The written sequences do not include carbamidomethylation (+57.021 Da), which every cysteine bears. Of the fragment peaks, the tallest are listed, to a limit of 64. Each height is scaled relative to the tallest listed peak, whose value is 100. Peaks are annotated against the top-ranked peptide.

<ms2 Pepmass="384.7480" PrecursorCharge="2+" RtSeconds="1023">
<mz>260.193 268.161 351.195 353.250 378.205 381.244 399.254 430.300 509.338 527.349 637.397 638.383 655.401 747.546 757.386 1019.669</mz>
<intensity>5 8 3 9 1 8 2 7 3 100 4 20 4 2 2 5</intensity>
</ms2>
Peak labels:
m/z 527.349: y5
m/z 638.383: y6-17
m/z 430.300: y4
m/z 260.193: y2
m/z 655.401: y6
Peptide: LQPGLLK
Confidence in the match: near certain
Competing matches: none close
Calculated mass: 767.4905 Da; Backbone bonds with an ion: 4 of 6; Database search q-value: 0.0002; Measured neutral mass: 767.481 Da; Order not shown by the fragments: G4-L5, L6-K7

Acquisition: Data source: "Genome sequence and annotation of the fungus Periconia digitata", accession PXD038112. The material is from Periconia digitata. Conditions of this sample: strain: Y3 (CNCM I-4278); material: mycelium. Protease for the digest: trypsin. The peptides were measured on timsTOF Pro.